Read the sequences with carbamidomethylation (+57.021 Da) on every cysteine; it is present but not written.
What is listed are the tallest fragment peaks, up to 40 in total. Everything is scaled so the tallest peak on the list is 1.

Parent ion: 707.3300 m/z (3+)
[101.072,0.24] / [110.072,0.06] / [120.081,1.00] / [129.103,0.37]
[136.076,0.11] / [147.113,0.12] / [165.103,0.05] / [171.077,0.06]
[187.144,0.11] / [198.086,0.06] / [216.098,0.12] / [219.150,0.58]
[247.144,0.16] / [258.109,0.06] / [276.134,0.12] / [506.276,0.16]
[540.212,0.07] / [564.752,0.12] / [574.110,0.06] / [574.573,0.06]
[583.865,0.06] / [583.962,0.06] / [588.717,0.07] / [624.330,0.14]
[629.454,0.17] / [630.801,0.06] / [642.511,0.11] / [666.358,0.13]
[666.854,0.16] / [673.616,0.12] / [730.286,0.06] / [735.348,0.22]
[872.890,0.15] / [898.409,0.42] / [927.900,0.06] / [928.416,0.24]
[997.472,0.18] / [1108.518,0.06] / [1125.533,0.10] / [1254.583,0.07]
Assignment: VFQSSTSQEQVYNDCAKK as its M+1 isotope (0.90)
Bonds covered: 9 of 17
What each peak is:
147.113: y1
506.276: y4
735.348: y6
898.409: y7
997.472: y8
1125.533: y9
1254.583: y10
872.890: y15(2+)
247.144: b2
129.103: y1-H2O
1108.518: y9-NH3
928.416: y16-NH3(2+)
219.150: a2
198.086: internal-QS-H2O
216.098: internal-QS
258.109: internal-QE
276.134: internal-FQ
101.072: imm(Q)
120.081: imm(F)
136.076: imm(Y)

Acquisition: The sample is from Homo sapiens. The sample: material: peripheral blood mononuclear cells; treatment: inflammatory stimulation plus dexamethasone; extract: cytoplasmic proteins. Digestion protease: trypsin. The method of fragmentation was HCD.